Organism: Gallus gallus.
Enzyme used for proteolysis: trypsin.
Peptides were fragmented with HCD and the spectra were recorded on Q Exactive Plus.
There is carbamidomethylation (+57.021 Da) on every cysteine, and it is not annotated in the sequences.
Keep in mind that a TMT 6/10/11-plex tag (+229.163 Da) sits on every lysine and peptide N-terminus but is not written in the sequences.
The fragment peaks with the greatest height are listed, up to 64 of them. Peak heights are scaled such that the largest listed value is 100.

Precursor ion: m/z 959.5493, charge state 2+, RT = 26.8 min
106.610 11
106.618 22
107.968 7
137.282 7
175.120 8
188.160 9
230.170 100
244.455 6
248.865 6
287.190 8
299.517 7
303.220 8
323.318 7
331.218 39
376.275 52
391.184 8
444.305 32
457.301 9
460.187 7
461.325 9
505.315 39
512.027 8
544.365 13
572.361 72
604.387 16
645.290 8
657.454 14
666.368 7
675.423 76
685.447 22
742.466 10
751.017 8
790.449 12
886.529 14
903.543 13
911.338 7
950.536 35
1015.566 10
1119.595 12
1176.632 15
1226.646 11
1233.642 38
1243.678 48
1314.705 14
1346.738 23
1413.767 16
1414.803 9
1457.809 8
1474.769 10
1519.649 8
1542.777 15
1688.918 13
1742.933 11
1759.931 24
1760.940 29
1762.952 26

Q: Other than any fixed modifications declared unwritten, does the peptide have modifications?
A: No, there is none to report.

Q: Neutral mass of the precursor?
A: A neutral mass of 1917.084 Da follows from (m/z − 1.00728) × 2.

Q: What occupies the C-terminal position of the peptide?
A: That is lysine (K).

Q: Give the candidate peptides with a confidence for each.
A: TLQLGGSELDAVEK 99%

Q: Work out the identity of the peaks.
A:
intact tag	230.17
y4	675.42
b3	572.36
y1	376.28
b10	1243.68
b1	331.22
y2	505.32
y10	1233.64
p-H2O^2	950.54
b2	444.31
y11	1346.74
b4	685.45
b12	1413.77
y3	604.39
y9	1176.63
a4	657.45
b11	1314.71
b7	886.53
y6	903.54
a3	544.37
y5	790.45
y8	1119.60
b10-NH3	1226.65
b5	742.47
b8	1015.57
y12	1474.77
a1	303.22

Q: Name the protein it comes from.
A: N(4)-(Beta-N-acetylglucosaminyl)-L-asparaginase (RCJMB04_18h19, Q5ZJG0), residues 46 to 59 (shared; other genes: 1).

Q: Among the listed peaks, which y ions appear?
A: y1, y2, y3, y4, y5, y6, y8, y9, y10, y11 and y12.

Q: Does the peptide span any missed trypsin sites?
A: None present.

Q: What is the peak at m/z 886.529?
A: m/z 886.529: b7, the first 7 residues (TLQLGGS), charge 1+.